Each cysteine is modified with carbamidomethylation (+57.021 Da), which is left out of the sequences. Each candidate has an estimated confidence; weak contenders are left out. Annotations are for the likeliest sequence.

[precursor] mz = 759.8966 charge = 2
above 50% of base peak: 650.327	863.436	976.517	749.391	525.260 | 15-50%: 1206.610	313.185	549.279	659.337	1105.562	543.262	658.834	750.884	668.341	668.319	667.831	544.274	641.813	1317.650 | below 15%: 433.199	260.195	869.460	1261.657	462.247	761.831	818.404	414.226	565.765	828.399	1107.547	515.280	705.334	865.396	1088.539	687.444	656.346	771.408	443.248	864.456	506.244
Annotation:
- 260.195: y2+
- 462.247: y4+
- 549.279: y5+
- 650.327: y6+
- 749.391: y7+
- 863.436: y8+
- 976.517: y9+
- 1105.562: y10+
- 1206.610: y11+
- 667.831: y12++
- 313.185: b3+
- 414.226: b4+
- 543.262: b5+
- 656.346: b6+
- 869.460: b8+
- 1088.539: y10-NH3+
- 544.274: y10-H2O++
- 1317.650: y12-NH3+
- 658.834: y12-H2O++
- 525.260: b5-H2O+
- 750.884: precursor-H2O++
- 659.337: y12-H2O++ iso1
Top candidate: AIQTELNVTSSDLK
Conf.: 99%
Modified residues: none | Elemental formula: C64H111N17O25 | Error: -9.9 ppm | Matched intensity: 80% | Bonds covered: 10 of 13 | Neutral mass: 1517.779 Da

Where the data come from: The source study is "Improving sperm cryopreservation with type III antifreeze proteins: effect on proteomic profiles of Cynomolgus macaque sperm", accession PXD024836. Sample conditions: organism: Macaca fascicularis; material: sperm. Protein digestion was performed with trypsin. Acquisition instrument: timsTOF Pro.